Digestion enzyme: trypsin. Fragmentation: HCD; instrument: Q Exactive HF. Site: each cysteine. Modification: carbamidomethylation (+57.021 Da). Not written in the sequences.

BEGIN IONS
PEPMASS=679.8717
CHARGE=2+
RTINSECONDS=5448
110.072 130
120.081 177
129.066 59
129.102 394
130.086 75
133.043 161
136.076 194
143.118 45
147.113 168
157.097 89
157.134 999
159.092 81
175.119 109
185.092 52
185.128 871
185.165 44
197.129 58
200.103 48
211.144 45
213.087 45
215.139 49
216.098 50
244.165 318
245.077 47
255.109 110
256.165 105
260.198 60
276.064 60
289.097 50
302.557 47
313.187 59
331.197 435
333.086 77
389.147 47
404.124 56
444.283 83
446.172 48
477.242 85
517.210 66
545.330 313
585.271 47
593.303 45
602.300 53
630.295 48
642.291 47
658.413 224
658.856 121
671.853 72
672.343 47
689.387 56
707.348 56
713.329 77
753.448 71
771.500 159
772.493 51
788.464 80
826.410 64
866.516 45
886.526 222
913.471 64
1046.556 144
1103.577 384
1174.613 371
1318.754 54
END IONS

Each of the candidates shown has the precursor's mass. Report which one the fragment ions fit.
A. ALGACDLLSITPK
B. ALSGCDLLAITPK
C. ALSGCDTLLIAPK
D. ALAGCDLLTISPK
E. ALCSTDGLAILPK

Answer: D

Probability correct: 99%
Annotation:
* 157.134 = a2
* 185.128 = b2
* 331.197 = y3
* 129.102 = y1-18
* 1103.577 = y10
* 1174.613 = y11
* 244.165 = y2
* 545.330 = y5
* 658.413 = y6
* 886.526 = y8
* 147.113 = y1
* 133.043 = Imm-C(cam)
* 771.500 = y7
* 1046.556 = y9
* 256.165 = b3
* 157.097 = int(SP-28)
* 444.283 = y4
* 333.086 = int(GCD)
* 130.086 = y1-17
* 276.064 = int(CD)
* 129.066 = int(AG)
* 313.187 = b4
* 197.129 = int(LT-18)
* 404.124 = int(AGCD)
* 185.092 = int(SP)
* 289.097 = int(AGC)
* 215.139 = int(LT)
* 446.172 = int(GCDL)
* 389.147 = int(CDL)